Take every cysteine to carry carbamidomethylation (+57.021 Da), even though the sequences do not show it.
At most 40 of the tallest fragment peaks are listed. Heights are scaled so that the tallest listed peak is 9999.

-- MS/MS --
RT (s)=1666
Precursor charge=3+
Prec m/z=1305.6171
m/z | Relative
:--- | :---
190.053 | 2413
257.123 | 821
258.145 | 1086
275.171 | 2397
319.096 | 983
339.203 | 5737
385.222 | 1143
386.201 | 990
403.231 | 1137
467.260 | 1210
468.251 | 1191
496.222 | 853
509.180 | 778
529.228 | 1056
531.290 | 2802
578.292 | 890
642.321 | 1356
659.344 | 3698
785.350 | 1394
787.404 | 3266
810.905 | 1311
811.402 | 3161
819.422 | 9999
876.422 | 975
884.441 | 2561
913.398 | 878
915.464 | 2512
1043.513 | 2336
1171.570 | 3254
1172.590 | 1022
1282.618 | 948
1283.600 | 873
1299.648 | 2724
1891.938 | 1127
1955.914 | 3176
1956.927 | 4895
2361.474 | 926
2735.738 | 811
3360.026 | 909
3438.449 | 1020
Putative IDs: none found
Precursor neutral mass: 3913.829 Da

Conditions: The sample was taken from Homo sapiens. Fragmentation = HCD.